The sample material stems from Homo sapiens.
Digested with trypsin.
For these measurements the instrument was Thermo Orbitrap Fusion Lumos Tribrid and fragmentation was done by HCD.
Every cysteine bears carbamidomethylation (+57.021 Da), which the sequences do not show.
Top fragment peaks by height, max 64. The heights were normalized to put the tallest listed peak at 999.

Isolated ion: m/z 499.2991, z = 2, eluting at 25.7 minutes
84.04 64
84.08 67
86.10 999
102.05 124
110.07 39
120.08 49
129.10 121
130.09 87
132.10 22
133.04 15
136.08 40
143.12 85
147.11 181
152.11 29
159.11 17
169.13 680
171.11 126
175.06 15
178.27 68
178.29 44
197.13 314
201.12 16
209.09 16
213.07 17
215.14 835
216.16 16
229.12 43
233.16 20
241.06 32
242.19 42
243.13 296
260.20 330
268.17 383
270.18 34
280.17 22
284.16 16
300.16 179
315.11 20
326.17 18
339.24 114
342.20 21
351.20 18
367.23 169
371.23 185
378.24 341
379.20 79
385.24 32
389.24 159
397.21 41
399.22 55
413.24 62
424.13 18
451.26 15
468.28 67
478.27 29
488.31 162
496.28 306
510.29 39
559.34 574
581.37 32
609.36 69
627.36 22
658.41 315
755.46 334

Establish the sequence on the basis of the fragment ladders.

The precursor, m/z 499.2991 with charge state 2+, has neutral mass 996.584 Da.

y series, read from the C-terminus, beginning at water plus a proton (19.018):
y1 147.11: +128.09 = K
y2 260.20: +113.09 = L/I
y3 389.24: +129.04 = E
y4 488.31: +99.07 = V
y5 559.34: +71.03 = A
y6 658.41: +99.07 = V
y7 755.46: +97.05 = P
MH+ minus the last y ion: 242.13 = a mass that would fit E + L/I, or K + N

b fragments, read from the N-terminus, starting with one proton (1.007):
b2 243.13: +242.12 = a mass that would fit E + L/I, or K + N
b? 510.29: +267.16 = an open gap
b? 609.36: +99.07 = V
MH+ minus water minus the last b ion: 370.22 = an open gap

From these steps alone: [gap 242.12]PVAVELK. Leu and Ile weigh the same, so both are written L.

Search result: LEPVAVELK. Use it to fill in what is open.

LE weighs 242.127, for the gap of 242.12.
Calculated mass 996.586 Da; observed 996.584 Da.

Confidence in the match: firm, 99%
Fragment annotation:
84.04 → imm E-18
84.08 → imm K-17
86.10 → imm L/I
102.05 → imm E
129.10 → y_1-18
130.09 → y_1-17
143.12 → int VA-28
147.11 → y_1
169.13 → int PV-28
171.11 → int VA
197.13 → int PV
201.12 → int VE-28
215.14 → a_2
229.12 → int VE
242.19 → y_2-18
243.13 → b_2
260.20 → y_2
268.17 → int PVA
270.18 → int VAV
300.16 → int AVE
326.17 → int EPV
342.20 → int VEL
367.23 → int PVAV
371.23 → y_3-18
378.24 → y_7^2
389.24 → y_3
397.21 → int EPVA
399.22 → int VAVE
413.24 → int AVEL
488.31 → y_4
496.28 → int PVAVE
510.29 → b_5
559.34 → y_5
581.37 → a_6
609.36 → b_6
658.41 → y_6
755.46 → y_7